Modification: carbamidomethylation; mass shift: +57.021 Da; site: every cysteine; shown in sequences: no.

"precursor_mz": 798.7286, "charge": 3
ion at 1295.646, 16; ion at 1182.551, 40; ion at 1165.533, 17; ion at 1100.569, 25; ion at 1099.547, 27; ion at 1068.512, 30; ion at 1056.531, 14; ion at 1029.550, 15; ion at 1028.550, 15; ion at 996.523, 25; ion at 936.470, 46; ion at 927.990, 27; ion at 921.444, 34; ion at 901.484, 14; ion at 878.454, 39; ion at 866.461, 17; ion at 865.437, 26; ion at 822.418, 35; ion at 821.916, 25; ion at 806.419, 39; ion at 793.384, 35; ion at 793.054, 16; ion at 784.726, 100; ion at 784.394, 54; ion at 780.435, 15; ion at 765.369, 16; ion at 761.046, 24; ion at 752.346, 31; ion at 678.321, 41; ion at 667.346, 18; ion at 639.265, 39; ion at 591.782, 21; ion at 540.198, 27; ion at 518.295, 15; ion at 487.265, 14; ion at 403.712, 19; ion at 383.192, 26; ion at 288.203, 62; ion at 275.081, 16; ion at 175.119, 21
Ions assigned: y_1 +R = 175.119, y_2 +L = 288.203, y_4 +TE = 518.295, y_5 +C = 678.321, y_6 +K = 806.419, y_6(2+) = 403.712, y_7 +D = 921.444, y_8 +F = 1068.512, y_9 +N = 1182.551, y_9(2+) = 591.782, y_10 +L = 1295.646, y_12(2+) +AY = 765.369, y_13(2+) +L = 821.916, y_14(2+) +I = 878.454, y_15(2+) +V = 927.990, y_16(2+) +H = 996.523, b_2 +[+43.0058]-AC = 275.081, b_4 +QH = 540.198, b_5 +V = 639.265, b_6 +I = 752.346, b_7 +L = 865.437, b_8 +A = 936.470, b_9 +Y = 1099.547, y_9-17 = 1165.533, parent-17(3+) = 793.054, parent-17(3+) M+1 = 793.384, y_13(2+) M+1 = 822.418
Proposed sequence: [+43.0058]-ACQHVILAYLNFDKCTELR
Posterior probability: 85%
Formula: C104H164N30O31S2
Theoretical neutral mass: 2393.1620 Da
Precursor error: +0.8 ppm
Neutral mass: 2393.164 Da
Order not fixed by the main ion series: A1-C2, T16-E17

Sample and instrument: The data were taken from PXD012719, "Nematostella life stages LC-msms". This sample is of Nematostella vectensis origin. The proteins underwent trypsin digestion. Fragmentation: HCD; instrument: Q Exactive.